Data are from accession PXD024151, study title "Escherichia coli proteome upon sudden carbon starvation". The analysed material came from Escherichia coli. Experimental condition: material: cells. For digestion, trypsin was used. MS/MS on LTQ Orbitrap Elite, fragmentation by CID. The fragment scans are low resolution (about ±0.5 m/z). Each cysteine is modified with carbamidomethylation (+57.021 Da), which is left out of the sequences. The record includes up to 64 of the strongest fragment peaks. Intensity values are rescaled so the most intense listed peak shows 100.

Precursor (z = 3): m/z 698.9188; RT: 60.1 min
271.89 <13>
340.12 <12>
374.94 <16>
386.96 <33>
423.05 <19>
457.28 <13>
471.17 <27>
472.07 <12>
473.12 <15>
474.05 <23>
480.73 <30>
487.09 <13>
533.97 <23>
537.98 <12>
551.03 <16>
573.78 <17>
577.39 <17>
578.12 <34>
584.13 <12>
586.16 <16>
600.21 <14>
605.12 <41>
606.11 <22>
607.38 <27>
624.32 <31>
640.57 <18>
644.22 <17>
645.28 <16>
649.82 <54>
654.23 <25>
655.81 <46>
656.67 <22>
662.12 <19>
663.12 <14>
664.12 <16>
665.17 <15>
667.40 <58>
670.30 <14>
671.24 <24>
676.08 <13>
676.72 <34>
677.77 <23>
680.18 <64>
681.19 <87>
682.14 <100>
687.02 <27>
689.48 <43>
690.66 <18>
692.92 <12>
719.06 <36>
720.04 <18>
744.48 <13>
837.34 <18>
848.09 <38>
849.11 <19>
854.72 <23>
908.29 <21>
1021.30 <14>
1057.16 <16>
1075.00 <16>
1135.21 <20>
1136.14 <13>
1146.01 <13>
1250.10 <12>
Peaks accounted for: y10 at 1075.00, y11 at 1146.01, b2 at 271.89, b3 at 386.96, b4 at 533.97, b5 at 605.12, b6 at 719.06, b7 at 848.09, b10 at 1135.21, b13++ at 744.48, p-H2O+++ at 692.92, b5 13C at 606.11, b6 13C at 720.04, b7 13C at 849.11, b10 13C at 1136.14
Candidates, best first:
* RDDFANETADDAEAGDSEE with a calcium ion in place of two protons (+37.947 Da) (unlocalised) - 0.40
* none of these - 0.60
Neutral mass: 2093.735 Da